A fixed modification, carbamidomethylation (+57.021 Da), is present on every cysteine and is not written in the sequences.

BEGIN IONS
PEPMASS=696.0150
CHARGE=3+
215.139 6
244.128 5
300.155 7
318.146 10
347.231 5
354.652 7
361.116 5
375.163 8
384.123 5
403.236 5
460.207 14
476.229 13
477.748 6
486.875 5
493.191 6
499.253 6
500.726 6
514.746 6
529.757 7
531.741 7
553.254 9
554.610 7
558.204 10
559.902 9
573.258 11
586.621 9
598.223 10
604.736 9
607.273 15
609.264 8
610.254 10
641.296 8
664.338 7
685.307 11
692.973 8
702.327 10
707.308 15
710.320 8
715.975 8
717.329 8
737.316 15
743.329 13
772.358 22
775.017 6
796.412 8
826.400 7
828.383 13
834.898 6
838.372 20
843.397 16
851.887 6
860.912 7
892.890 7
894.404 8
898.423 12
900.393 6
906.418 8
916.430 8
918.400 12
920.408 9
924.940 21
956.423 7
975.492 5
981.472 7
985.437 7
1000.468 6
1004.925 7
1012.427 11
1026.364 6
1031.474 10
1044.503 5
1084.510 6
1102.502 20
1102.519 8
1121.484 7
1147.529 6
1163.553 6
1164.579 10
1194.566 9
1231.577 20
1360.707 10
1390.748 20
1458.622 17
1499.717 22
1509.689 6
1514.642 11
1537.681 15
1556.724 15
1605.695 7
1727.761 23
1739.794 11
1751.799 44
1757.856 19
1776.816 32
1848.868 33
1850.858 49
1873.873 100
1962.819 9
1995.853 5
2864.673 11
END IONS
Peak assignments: [(476.23, "y4"), (607.27, "y5"), (918.40, "y8"), (1031.47, "y9"), (1102.52, "y10"), (1499.72, "y15"), (1556.72, "y16"), (1776.82, "y18"), (1873.87, "y19"), (244.13, "y2-H2O"), (900.39, "y8-H2O"), (1084.51, "y10-H2O"), (851.89, "y17-NH3^2"), (318.15, "int(PGY)"), (375.16, "int(PGYG)")]
First choice: IVPGYGPTAGAAISSHMDVDK (confidence 90%)
Mods: none
Share of listed intensity explained: 23%
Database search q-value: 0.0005
Protein: Aldehyde dehydrogenase 1A1 (Aldh1a1, P24549)
Measured neutral mass: 2085.023 Da
Termini: one end was not made by the enzyme
Residues the ladder does not order: I1-V2, G4-Y5, P7-A11, S14-H16, D18-K21

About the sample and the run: Biological source: Mus musculus. Experimental condition: material: sperm from caudal epididymis; time: 8 weeks old; multiplexed genotypes: Tmem232 knockout and wild type. Enzyme: trypsin. MS instrument: timsTOF Pro. Where isotope peaks gave a fragment's charge, it was converted to its singly charged m/z.